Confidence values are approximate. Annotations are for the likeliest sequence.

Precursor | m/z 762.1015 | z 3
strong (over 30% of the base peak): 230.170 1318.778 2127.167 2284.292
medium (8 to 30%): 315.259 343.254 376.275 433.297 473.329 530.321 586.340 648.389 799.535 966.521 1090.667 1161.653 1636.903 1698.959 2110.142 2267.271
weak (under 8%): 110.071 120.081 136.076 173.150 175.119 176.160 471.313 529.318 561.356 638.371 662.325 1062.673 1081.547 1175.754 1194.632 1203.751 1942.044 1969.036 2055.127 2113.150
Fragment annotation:
* 120.081 = immonium F
* 230.170 = intact tag
* 315.259 = a1
* 343.254 = b1
* 376.275 = y1
* 433.297 = y2
* 471.313 = b2
* 561.356 = y3
* 586.340 = b3
* 648.389 = y4
* 966.521 = y7
* 1062.673 = a5
* 1081.547 = y8
* 1090.667 = b5
* 1175.754 = a6
* 1194.632 = y9
* 1203.751 = b6
* 1318.778 = b7
* 1636.903 = b10
* 1698.959 = y11
* 1942.044 = y13
* 2284.292 = parent
Matches:
- [TMT6plex]-LQDFK[TMT6plex]LDFGNSQGK[TMT6plex] | 99%
PTMs: a TMT 6/10/11-plex tag on the N-terminus, a TMT 6/10/11-plex tag on K5 and a TMT 6/10/11-plex tag on K14 | Elemental formula: C95[13C]12H169N22[15N]3O29 | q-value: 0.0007 | Species: Homo sapiens | Stretches of unproven order: F4-K5, F8-N10

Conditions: The biological source of the sample is Homo sapiens. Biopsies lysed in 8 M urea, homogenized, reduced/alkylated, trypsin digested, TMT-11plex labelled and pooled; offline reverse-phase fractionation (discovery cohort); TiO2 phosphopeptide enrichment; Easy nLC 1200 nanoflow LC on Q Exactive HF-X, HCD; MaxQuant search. Sample conditions: material: esophageal biopsy; multiplexed: Barrett's esophagus, paired adjacent normal and non-Barrett's control biopsies. Proteins were subjected to digestion with trypsin. The mass spectrometer was Q Exactive HF-X. These are deconvoluted peaks, so an ion of higher charge, the precursor included, can appear at its 1+ m/z.